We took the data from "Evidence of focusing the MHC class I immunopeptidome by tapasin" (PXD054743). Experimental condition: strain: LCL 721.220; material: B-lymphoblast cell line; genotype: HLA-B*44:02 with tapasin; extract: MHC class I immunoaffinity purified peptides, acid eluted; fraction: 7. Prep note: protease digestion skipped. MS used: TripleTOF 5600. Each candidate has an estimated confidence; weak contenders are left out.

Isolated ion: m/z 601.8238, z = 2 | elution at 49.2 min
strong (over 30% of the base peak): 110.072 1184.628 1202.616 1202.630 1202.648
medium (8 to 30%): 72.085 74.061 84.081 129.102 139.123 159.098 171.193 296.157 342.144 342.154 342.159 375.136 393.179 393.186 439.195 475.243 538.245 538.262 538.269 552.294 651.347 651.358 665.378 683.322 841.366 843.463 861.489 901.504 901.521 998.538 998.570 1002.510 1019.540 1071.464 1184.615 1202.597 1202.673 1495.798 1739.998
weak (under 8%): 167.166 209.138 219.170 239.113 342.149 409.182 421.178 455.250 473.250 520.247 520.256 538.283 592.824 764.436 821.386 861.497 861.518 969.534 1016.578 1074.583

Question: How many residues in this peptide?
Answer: Length: 10 residues.

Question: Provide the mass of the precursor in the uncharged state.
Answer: It is 1201.633 Da, since (m/z − 1.00728) × 2 gives that value.

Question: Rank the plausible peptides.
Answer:
  EATHVLPLHW (confidence 99%)

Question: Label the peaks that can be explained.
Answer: 342.154 y2+ +HW; 552.294 y4+ +PL; 665.378 y5+ +L; 764.436 y6+ +V; 901.504 y7+ +H; 439.195 b4+; 538.262 b5+ +V; 651.347 b6+ +L; 861.489 b8+ +PL; 998.538 b9+ +H; 421.178 b4-H2O+; 520.247 b5-H2O+; 843.463 b8-H2O+; 1202.630 prec+; 74.061 imm. T; 110.072 imm. H